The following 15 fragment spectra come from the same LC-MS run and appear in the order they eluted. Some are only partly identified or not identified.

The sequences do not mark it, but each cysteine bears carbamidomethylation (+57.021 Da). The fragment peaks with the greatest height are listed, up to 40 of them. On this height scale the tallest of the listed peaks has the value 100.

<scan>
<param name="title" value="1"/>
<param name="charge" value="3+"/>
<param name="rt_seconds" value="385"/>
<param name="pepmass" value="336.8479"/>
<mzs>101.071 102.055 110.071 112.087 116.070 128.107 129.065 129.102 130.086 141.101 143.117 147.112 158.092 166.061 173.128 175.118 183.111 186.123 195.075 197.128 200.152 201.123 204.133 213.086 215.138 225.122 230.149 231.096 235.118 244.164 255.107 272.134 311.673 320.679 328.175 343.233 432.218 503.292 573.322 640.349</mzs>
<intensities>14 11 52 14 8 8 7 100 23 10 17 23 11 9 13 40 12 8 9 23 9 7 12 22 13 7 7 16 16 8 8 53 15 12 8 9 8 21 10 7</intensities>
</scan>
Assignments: y1+ +R = 175.118, y4+ +TNL = 503.292, y5+ +H = 640.349, y5++ = 320.679, b2+ +RD = 272.134, y1-NH3+ = 158.092, y5-H2O++ = 311.673, b2-NH3+ = 255.107, immonium H = 110.071, immonium R-NH3 = 112.087
Peptide call: RDPHTNLR
Confidence: 0.98
Runners-up: n/a
PTMs: none
Share of listed intensity explained: 34%
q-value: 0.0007

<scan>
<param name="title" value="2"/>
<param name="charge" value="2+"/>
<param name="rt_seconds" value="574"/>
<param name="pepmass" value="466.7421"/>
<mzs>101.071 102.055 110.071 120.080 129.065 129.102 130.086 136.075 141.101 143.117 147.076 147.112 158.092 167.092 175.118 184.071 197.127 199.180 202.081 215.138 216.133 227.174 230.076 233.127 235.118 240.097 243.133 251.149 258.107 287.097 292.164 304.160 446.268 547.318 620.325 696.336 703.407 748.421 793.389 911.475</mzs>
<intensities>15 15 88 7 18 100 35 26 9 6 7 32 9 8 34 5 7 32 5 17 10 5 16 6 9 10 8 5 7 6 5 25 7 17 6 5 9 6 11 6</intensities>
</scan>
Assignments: y1+ +R = 175.118, y4+ +ATV = 446.268, y5+ +T = 547.318, y7+ +GV = 703.407, b2+ +ND = 230.076, b3+ +G = 287.097, y1-NH3+ = 158.092, a2+ = 202.081
Peptide call: NDGVTATVR
Confidence: 0.99
Runners-up: n/a
PTMs: none
Share of listed intensity explained: 16%
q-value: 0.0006

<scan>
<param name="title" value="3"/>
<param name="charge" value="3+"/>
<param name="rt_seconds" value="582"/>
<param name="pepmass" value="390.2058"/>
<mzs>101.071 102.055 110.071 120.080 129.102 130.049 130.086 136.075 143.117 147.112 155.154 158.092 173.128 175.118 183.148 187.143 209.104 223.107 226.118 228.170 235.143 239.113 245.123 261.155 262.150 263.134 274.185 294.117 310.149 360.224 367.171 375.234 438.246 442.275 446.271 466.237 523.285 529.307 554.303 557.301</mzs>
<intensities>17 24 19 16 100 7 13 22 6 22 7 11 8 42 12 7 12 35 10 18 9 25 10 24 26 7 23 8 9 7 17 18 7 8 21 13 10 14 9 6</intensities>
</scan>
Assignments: y1+ +R = 175.118, y2+ +S = 262.150, y3+ +I = 375.234, y4+ +A = 446.271, b2+ +TH = 239.113, b3+ +A = 310.149, b4+ +G = 367.171, b5+ +V = 466.237, y1-NH3+ = 158.092, y2-NH3+ = 245.123, y5-NH3+ = 557.301, a5+ = 438.246, immonium Q = 101.071, immonium E = 102.055, immonium H = 110.071
Peptide call: THAGVEQAISR
Confidence: 0.99
Runners-up: n/a
PTMs: none
Share of listed intensity explained: 39%
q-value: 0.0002

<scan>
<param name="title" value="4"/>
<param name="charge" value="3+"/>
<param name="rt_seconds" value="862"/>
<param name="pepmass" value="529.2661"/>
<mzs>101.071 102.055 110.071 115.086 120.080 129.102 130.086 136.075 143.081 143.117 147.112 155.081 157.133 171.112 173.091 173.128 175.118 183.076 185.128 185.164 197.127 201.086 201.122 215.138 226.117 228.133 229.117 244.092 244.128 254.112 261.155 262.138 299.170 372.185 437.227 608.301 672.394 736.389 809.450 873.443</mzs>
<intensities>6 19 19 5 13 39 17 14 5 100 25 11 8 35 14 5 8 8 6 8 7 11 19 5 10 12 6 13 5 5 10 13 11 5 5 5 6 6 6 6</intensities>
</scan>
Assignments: y1+ +K = 147.112, y2+ +D = 262.138, y6+ = 736.389, y7+ +H = 873.443, y7++ = 437.227, y11++ = 608.301, b2+ +AV = 171.112, y1-H2O+ = 129.102, y1-NH3+ = 130.086, y2-H2O+ = 244.128, y6-CH4SO+ = 672.394, y7-CH4SO+ = 809.450, a2+ = 143.117, internal AA-CO = 115.086, internal AA = 143.081, internal EA-CO = 173.091, internal EA-H2O = 183.076, internal TL-H2O = 197.127, internal EA = 201.086, internal VE-CO = 201.122, internal TL = 215.138, internal VE = 229.117, internal AGD = 244.092, immonium E = 102.055, immonium H = 110.071
Peptide call: AVEAAGDVHTLM[+15.9949]LDK
Confidence: 0.90
Runners-up: n/a
PTMs: oxidation on M12
Share of listed intensity explained: 75%
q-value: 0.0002

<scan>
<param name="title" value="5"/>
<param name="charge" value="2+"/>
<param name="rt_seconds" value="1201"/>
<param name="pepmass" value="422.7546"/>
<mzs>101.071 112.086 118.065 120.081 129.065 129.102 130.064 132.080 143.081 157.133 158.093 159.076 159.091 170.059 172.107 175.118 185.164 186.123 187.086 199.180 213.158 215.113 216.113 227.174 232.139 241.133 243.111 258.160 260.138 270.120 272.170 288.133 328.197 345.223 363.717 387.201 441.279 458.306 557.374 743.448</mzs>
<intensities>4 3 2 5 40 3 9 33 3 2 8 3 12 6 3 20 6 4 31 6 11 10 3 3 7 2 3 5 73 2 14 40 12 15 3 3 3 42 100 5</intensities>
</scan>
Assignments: y1+ +R = 175.118, y2+ +G = 232.139, y3+ +L = 345.223, y4+ +L = 458.306, y5+ +V = 557.374, y6+ +W = 743.448, b2+ +TW = 288.133, b3+ +V = 387.201, y1-NH3+ = 158.093, y2-NH3+ = 215.113, y3-NH3+ = 328.197, y4-NH3+ = 441.279, y6-NH3++ = 363.717, b2-H2O+ = 270.120, a2+ = 260.138, internal VL-CO = 185.164, internal LL-CO = 199.180, internal VL = 213.158, internal LL = 227.174, immonium R-NH3 = 112.086, immonium W = 159.091
Peptide call: TWVLLGR
Confidence: 0.99
Runners-up: n/a
PTMs: none
Share of listed intensity explained: 69%
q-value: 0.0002

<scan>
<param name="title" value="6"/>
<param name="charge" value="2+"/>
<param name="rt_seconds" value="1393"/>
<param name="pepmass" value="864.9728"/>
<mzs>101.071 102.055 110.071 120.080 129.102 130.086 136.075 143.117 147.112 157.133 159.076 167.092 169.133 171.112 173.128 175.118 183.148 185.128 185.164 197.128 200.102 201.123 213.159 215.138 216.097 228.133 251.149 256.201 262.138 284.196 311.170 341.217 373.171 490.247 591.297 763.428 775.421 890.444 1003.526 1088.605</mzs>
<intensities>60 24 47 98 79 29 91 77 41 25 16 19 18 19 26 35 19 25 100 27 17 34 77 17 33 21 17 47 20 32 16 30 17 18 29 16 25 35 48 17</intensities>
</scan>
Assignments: y1+ +K = 147.112, y2+ +D = 262.138, y4+ +VE = 490.247, y5+ +T = 591.297, y7+ +AL = 775.421, y8+ +D = 890.444, y9+ +L = 1003.526, b2+ +LV = 213.159, b3+ +A = 284.196, y1-H2O+ = 129.102, y1-NH3+ = 130.086, y3-H2O+ = 373.171, a2+ = 185.164, a3+ = 256.201, internal NLL = 341.217, immonium E = 102.055
Peptide call: LVATNNLLDALTVEDK
Confidence: 0.99
Runners-up: n/a
PTMs: none
Share of listed intensity explained: 45%
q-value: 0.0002

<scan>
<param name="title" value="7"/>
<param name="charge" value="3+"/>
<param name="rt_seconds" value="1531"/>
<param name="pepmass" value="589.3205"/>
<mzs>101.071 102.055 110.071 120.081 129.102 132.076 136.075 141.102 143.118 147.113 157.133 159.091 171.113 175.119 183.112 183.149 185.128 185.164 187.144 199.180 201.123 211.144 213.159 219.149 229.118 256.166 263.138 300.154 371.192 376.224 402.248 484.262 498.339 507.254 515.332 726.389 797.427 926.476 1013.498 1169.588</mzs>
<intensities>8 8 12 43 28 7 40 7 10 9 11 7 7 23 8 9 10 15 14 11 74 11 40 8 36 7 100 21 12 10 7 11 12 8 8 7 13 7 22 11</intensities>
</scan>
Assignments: y1+ +R = 175.119, y4+ +THA = 484.262, y6+ +EL = 726.389, y7+ +A = 797.427, y8+ +E = 926.476, y9+ +S = 1013.498, y9++ = 507.254, b2+ +DL = 229.118, b3+ +A = 300.154, b4+ +A = 371.192, a2+ = 201.123, internal LAA = 256.166, immonium E = 102.055, immonium H = 110.071
Peptide call: DLAAILGVSEAELTHAR
Confidence: 0.99
Runners-up: n/a
PTMs: none
Share of listed intensity explained: 37%
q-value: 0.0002

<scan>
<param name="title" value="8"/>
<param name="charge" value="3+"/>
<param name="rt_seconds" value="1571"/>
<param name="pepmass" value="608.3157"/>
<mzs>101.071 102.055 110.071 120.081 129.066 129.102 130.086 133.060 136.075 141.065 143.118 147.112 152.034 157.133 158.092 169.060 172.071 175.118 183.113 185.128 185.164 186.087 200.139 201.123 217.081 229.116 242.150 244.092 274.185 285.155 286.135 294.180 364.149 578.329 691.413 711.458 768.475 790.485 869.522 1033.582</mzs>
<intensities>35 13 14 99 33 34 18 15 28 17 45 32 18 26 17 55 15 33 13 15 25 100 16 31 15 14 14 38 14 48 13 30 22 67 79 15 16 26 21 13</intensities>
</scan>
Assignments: y1+ +K = 147.112, y2+ +F = 294.180, y5+ +GNL = 578.329, y6+ +I = 691.413, y7+ +V = 790.485, b2+ +GQ = 186.087, y1-H2O+ = 129.102, y1-NH3+ = 130.086, b2-NH3+ = 169.060, a2+ = 158.092, internal GN = 172.071, internal DL-CO = 201.123, internal TD = 217.081, internal DL = 229.116, internal LQ = 242.150, internal QD = 244.092, internal IGN = 285.155, internal FTD = 364.149, immonium Q = 101.071, immonium F = 120.081
Peptide call: GQFTDLQDQVIGNLFK
Confidence: 0.90
Runners-up: n/a
PTMs: none
Share of listed intensity explained: 66%
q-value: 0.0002

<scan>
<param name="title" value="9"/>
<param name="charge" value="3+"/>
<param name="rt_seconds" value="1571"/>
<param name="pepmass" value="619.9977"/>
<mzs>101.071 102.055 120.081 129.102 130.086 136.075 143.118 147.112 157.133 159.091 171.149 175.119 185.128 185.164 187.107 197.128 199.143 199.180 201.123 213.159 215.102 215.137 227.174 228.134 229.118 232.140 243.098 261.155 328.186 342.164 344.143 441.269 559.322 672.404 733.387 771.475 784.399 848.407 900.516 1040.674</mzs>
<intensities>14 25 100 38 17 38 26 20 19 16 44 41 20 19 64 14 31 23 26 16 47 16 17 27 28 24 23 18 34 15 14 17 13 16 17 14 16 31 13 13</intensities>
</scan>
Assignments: y1+ +K = 147.112, y2+ +N = 261.155, y7+ = 733.387, y8+ +D = 848.407, b2+ +DV = 215.102, b3+ +L = 328.186, b4+ +I = 441.269, b7+ +VED = 784.399, y1-H2O+ = 129.102, y1-NH3+ = 130.086, a2+ = 187.107, internal VED = 344.143, immonium E = 102.055
Peptide call: DVLIVEDIIDSGNTLNK
Confidence: 0.99
Runners-up: n/a
PTMs: none
Share of listed intensity explained: 35%
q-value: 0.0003

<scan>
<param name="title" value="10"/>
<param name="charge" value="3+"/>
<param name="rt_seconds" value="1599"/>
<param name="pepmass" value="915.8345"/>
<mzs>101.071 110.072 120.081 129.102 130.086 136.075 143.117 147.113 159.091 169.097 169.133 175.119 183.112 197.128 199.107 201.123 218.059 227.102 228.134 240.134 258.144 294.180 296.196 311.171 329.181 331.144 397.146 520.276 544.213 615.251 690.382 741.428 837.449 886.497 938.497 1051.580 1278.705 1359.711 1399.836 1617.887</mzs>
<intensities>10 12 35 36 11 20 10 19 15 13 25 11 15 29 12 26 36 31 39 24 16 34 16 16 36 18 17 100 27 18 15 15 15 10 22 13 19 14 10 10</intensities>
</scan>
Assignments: y1+ +K = 147.113, y2+ +F = 294.180, y4+ +PE = 520.276, y6+ +GI = 690.382, y7+ +F = 837.449, y8+ +T = 938.497, y9+ +L = 1051.580, y12+ +GGL = 1278.705, y15+ +PEI = 1617.887, b3+ +AGV = 228.134, b4+ +T = 329.181, y1-H2O+ = 129.102, y1-NH3+ = 130.086, b4-H2O+ = 311.171, a2+ = 101.071, internal PV-CO = 169.133, internal VT-H2O = 183.112, internal PV = 197.128, internal TP = 199.107, internal VT = 201.123, internal PE = 227.102, internal GVT-H2O = 240.134, internal GVT = 258.144, internal PVV = 296.196, immonium F = 120.081
Peptide call: AGVTPVVFDKNPEIGGLLTFGIPEFK
Confidence: 0.90
Runners-up: n/a
PTMs: none
Share of listed intensity explained: 72%
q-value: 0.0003

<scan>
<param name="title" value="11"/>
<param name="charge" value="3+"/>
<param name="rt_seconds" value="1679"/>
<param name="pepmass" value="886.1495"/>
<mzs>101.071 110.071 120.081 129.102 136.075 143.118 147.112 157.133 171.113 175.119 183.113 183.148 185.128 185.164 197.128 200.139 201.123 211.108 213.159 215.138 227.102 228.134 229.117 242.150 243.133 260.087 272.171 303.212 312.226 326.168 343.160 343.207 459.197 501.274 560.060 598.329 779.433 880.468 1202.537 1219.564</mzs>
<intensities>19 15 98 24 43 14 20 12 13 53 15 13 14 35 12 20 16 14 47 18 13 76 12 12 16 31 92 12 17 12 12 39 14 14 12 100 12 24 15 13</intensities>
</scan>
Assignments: y1+ +R = 175.119, y2+ +K = 303.212, y11+ = 1219.564, b2+ +LV = 213.159, b3+ +V = 312.226, y11-NH3+ = 1202.537, a2+ = 185.164, internal AGV = 228.134
Peptide call: LVVLSASAGVTNLLVALAEGCEADKR
Confidence: 0.60
Runners-up: n/a

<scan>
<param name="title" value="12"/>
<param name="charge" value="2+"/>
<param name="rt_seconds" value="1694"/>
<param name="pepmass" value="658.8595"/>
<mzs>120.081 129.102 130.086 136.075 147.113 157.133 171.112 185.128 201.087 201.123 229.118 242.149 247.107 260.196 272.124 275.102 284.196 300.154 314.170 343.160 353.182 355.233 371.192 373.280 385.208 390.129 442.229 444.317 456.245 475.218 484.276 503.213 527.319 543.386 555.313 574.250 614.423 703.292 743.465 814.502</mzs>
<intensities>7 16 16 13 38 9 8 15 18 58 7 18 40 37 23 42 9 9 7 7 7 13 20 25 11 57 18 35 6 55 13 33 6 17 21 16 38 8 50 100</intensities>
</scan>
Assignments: y1+ +K = 147.113, y2+ +L = 260.196, y3+ +L = 373.280, y4+ +A = 444.317, y5+ +V = 543.386, y6+ +A = 614.423, y7+ +E = 743.465, y8+ +A = 814.502, b2+ +[-17.0265]-QY = 275.102, b3+ +D = 390.129, b4+ +I = 503.213, b5+ +A = 574.250, b6+ +E = 703.292, y1-H2O+ = 129.102, y1-NH3+ = 130.086, a2+ = 247.107, a4+ = 475.218, internal IA-CO = 157.133, internal AV = 171.112, internal IA = 185.128, internal AE = 201.087, internal DI-CO = 201.123, internal DI = 229.118, internal AVA = 242.149, internal AEA = 272.124, internal VAL = 284.196, internal DIA = 300.154, internal IAE = 314.170, internal AVAL = 355.233, internal AEAV = 371.192, internal IAEA = 385.208, immonium Y = 136.075
Peptide call: [-17.0265]-QYDIAEAVALLK
Confidence: 0.99
Runners-up: n/a
PTMs: cyclisation to pyroglutamate on the N-terminus
Share of listed intensity explained: 91%
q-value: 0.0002

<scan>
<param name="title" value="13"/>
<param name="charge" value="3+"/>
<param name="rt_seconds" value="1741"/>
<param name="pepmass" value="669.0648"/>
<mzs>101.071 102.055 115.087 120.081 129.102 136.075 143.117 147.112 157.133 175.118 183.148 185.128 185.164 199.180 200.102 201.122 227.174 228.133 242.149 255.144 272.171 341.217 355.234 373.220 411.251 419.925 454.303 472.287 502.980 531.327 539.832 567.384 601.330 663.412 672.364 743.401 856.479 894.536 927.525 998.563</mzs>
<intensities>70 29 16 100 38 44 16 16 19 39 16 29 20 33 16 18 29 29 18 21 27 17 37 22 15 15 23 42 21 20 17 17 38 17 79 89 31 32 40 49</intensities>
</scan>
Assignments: y1+ +R = 175.118, y2+ +P = 272.171, y3+ +T = 373.220, y4+ +V = 472.287, y5+ +E = 601.330, y6+ +A = 672.364, y7+ +A = 743.401, y8+ +L = 856.479, y9+ +A = 927.525, y10+ +A = 998.563, b2+ +LL = 227.174, b3+ +Q = 355.234, b4+ +V = 454.303, b5+ +L = 567.384, b8+ +AQQ = 894.536, y2-NH3+ = 255.144, y4-NH3++ = 228.133, a2+ = 199.180, internal LA-CO = 157.133, internal LA = 185.128, internal AQ = 200.102, internal VT = 201.122, internal LQ = 242.149, internal LQV = 341.217, immonium Q = 101.071, immonium E = 102.055
Peptide call: LLQVLAQQIAALAAEVTPR
Confidence: 0.99
Runners-up: n/a
PTMs: none
Share of listed intensity explained: 71%
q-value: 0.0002

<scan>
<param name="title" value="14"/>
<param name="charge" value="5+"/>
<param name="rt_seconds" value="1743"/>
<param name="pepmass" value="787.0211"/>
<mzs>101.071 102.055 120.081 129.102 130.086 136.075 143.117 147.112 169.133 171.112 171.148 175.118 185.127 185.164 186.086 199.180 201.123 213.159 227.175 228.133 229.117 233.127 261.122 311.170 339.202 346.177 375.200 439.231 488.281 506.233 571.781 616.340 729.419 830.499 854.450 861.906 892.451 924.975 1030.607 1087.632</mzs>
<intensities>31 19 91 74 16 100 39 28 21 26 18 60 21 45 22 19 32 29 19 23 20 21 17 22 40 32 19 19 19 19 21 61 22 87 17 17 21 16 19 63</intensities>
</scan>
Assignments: y1+ +R = 175.118, y4+ +VVD = 488.281, y6+ +GA = 616.340, y7+ +L = 729.419, b2+ +LV = 213.159, a2+ = 185.164, internal GAV = 228.133, internal PVN = 311.170, internal QPVN = 439.231, immonium Q = 101.071, immonium E = 102.055, immonium Y = 136.075
Peptide call: LVTYQTDALGQPVNQILVEAATDIDKELYLGAVVDR
Confidence: 0.60
Runners-up: n/a

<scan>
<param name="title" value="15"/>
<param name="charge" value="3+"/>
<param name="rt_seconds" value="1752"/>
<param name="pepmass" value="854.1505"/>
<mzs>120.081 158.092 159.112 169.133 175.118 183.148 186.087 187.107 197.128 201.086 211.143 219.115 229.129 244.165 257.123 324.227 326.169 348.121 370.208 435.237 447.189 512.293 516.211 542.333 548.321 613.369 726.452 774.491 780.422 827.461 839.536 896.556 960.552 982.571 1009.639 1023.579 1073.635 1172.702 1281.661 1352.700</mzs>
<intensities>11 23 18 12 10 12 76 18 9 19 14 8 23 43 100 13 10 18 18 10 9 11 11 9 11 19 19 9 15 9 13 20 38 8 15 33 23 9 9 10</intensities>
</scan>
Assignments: y2+ +PK = 244.165, y7+ = 827.461, y9+ +PV = 1023.579, y9++ = 512.293, y11+ +EE = 1281.661, y12+ +A = 1352.700, b2+ +NA = 186.087, b3+ +A = 257.123, b4+ +L = 370.208, b10+ = 982.571, a2+ = 158.092, a3+ = 229.129, internal PV-CO = 169.133, internal LP-CO = 183.148, internal PV = 197.128, internal AE = 201.086, internal LP = 211.143, internal LPI = 324.227, internal EPV = 326.169, internal PILFA = 542.333, internal PILFAA = 613.369, immonium F = 120.081
Peptide call: NAALPILFAALLAEEPVELQNVPK
Confidence: 0.90
Runners-up: n/a
PTMs: none
Share of listed intensity explained: 64%
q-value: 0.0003
Likely co-fragmented peptide: SVAEM[+15.9949]VLGELLLM[+15.9949]LR/2 at m/z 853.47, with y1+ = 175.118, b2+ = 187.107, y3+ = 435.237, y4+ = 548.321, y6+ = 774.491, y8+ = 960.552, y9+ = 1073.635, y10+ = 1172.702

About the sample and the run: Protease for the digest: trypsin. Measured on Q Exactive HF (HCD).